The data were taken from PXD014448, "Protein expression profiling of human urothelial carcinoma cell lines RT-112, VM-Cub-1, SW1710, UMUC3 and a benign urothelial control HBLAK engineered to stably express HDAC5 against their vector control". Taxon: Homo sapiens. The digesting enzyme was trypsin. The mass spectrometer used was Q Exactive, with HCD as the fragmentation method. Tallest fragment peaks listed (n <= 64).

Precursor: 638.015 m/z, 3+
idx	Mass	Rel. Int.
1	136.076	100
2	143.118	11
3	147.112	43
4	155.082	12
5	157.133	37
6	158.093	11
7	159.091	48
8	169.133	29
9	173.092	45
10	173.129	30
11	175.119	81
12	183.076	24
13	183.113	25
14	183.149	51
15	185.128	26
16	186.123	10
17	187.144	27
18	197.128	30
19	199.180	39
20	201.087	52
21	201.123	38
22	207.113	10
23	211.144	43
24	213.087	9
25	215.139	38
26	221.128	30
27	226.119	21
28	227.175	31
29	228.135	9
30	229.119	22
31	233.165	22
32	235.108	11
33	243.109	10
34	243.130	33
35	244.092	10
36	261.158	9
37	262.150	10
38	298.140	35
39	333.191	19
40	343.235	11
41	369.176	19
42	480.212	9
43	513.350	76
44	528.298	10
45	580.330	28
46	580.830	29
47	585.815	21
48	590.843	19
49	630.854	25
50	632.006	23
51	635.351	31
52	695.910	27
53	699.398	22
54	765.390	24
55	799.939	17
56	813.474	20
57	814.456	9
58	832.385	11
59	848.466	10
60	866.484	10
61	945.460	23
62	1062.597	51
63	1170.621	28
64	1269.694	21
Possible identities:
- EALSNKVDELAH(cam)FLLR, favoured, 70%
- none of these, outside chance, 30%
Measured neutral mass: 1911.023 Da
Fragment assignments: y1-NH3 at 158.09 | a2 at 173.09 | y1 at 175.12 | b2-H2O at 183.08 | b2 at 201.09 | y8²⁺ at 528.30 | precursor-H2O³⁺ at 632.01 | y10²⁺ at 635.35 | y11²⁺ at 699.40 | y13²⁺ at 799.94 | y6 at 813.47 | y10 at 1269.69